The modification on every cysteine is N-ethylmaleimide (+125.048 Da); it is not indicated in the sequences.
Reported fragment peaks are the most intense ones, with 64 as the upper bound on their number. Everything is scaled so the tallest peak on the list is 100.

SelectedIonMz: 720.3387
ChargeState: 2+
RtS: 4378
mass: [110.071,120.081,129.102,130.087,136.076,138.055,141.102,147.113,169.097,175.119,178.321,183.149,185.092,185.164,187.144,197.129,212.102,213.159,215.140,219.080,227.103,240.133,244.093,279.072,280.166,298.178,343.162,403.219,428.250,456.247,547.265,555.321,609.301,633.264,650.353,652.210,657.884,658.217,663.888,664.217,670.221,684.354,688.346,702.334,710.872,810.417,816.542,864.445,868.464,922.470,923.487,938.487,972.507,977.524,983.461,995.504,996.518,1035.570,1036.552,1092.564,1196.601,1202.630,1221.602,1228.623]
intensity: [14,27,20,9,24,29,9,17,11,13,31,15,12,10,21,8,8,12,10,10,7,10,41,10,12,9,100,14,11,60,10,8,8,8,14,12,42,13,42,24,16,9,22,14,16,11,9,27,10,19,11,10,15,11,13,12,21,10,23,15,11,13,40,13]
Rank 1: AM[+15.9949]EDLDVFGDLAK (confidence 0.99)
Modified residues: oxidation on M2; Elemental formula: C62H98N14O23S; Calculated mass: 1438.6650 Da; Explained intensity: 19%; Bond coverage: 6 of 12; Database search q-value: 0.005; Source protein: Large ribosomal subunit protein bL27m (FGENESH: predicted gene_1.686, A0A0K3C8M2); Organism: Rhodotorula toruloides; Order not fixed by the main ion series: A1-M2, D6-V7, F8-A12
Annotation:
  120.08 imm(F)
  129.10 y1-H2O
  130.09 y1-NH3
  147.11 y1
  219.08 b2
  428.25 y4-H2O
  650.35 y6
  688.35 precursor-CH4SO++
  864.45 y8
  977.52 y9
  1092.56 y10
  1221.60 y11

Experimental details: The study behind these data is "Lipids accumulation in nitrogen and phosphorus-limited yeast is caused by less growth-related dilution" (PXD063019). The study's record names Yarrowia lipolytica and Rhodotorula toruloides. Recorded for this sample: strain: IFO0880; material: cells; method: label-free data-dependent acquisition, Orbitrap Fusion Lumos. The protease used was trypsin. Ion dissociation was performed by HCD.